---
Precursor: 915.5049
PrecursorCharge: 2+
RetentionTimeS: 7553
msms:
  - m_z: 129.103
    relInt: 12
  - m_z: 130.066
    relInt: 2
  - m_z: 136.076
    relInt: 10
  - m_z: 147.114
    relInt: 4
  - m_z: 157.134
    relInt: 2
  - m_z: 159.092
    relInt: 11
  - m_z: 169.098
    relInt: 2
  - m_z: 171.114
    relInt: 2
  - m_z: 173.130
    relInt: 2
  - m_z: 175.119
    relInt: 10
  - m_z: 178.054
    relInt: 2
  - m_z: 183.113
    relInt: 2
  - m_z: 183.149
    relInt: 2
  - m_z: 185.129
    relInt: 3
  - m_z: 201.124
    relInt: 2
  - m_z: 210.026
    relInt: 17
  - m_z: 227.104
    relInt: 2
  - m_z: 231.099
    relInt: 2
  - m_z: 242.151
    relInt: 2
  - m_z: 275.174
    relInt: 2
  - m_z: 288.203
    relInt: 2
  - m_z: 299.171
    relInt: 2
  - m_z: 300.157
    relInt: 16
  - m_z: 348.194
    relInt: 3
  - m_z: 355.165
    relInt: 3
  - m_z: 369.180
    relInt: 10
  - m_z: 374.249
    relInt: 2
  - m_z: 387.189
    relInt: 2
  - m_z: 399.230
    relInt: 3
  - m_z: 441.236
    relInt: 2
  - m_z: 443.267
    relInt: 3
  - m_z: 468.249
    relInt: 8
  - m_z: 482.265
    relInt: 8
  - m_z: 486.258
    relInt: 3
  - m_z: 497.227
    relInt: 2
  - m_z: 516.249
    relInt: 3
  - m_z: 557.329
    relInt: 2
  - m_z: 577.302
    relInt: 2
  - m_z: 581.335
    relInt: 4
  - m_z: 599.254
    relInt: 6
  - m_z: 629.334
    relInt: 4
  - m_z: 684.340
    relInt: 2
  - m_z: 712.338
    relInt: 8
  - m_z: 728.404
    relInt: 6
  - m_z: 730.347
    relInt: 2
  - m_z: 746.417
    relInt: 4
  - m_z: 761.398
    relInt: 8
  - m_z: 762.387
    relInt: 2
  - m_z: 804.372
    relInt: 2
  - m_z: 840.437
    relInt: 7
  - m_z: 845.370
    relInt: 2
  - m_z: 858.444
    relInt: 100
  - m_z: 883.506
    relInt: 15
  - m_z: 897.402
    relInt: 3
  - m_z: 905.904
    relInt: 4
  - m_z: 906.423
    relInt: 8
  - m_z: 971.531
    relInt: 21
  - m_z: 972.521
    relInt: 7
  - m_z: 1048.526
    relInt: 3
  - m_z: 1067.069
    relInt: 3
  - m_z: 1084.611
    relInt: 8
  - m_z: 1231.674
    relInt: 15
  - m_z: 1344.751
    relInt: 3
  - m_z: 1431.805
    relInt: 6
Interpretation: ADIVSIFILPPSMGELK
Probability: 99%
Other contenders: none in contention
PTMs: none; Elemental formula: C85H140N18O24S; Monoisotopic mass: 1829.0009 Da; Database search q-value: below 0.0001
Peak assignments:
mz,ion
129.103,y1-H2O
147.114,y1
173.130,internal SI-CO
183.113,internal SI-H2O
201.124,internal SI
300.157,b3
348.194,internal SIF
374.249,internal IFI
399.230,b4
468.249,b5-H2O
486.258,b5
577.302,y5
581.335,b6-H2O
599.254,internal PPSMGE
728.404,b7-H2O
746.417,b7
761.398,y7
840.437,y8-H2O
858.444,y8
971.531,y9
1084.611,y10
1231.674,y11
1344.751,y12
1431.805,y13

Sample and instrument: Protease: trypsin. The data come from Q Exactive.